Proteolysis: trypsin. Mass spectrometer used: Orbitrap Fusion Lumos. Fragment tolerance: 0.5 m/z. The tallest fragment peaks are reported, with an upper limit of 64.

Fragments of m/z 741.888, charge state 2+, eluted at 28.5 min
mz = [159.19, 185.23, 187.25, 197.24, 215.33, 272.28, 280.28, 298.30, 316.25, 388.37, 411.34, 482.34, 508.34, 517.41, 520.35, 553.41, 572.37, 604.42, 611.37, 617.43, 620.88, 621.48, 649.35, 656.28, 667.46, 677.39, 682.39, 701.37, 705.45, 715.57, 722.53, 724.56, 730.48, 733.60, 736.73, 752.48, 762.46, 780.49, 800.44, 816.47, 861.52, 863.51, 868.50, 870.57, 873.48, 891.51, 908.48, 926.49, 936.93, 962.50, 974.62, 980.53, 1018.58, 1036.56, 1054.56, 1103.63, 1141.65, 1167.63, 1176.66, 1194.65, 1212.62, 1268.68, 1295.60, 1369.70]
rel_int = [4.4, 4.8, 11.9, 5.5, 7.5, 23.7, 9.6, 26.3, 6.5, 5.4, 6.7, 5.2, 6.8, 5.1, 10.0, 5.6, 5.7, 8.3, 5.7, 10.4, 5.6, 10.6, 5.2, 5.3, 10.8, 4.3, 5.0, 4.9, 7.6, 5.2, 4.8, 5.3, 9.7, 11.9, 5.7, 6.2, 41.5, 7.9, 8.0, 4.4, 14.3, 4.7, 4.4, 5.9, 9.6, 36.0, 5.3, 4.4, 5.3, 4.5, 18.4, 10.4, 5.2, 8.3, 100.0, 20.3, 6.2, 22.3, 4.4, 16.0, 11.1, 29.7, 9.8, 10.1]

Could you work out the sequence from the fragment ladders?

Neutral mass 1481.761 Da (precursor m/z 741.888, 2+).

y series read C-terminus first; origin at water plus a proton (19.018):
y? 388.37: +369.35 = a stretch that the mass alone does not identify
y? 517.41: +129.04 = E
y? 604.42: +87.01 = S
y? 705.45: +101.03 = T
y? 762.46: +57.01 = G
y? 891.51: +129.05 = E
y? 1054.56: +163.05 = Y
y? 1167.63: +113.07 = L/I
y? 1268.68: +101.05 = T
y? 1369.70: +101.02 = T
Spacing between the final y ion and MH+: 113.07 = L/I

In the b series, reading runs from the N-terminus and begins at a proton (1.007):
b2 215.33: +214.32 = a gap that may be D + V, or L/I + T (this step gives no order)
b3 316.25: +100.92 = T

These singly charged ions give only part of the sequence: LTTLYEGTSE(369.35 Da). Read L as L or I.

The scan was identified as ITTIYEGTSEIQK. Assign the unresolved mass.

The gap of 369.35 is IQK, calculated 369.238.
Peptide mass: 1481.761 Da (calculated).

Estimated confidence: near certain
Annotation:
- y3 +IQK, 388.37
- y4 +E, 517.41
- y5 +S, 604.42
- y6 +T, 705.45
- y7 +G, 762.46
- y8 +E, 891.51
- y9 +Y, 1054.56
- y10 +I, 1167.63
- y11 +T, 1268.68
- y12 +T, 1369.70
- b2 +IT, 215.33
- b3 +T, 316.25
- y8-H2O, 873.48
- y9-H2O, 1036.56
- b2-H2O, 197.24
- b3-H2O, 298.30
- b4-H2O, 411.34
- b8-H2O, 861.52
- a2, 187.25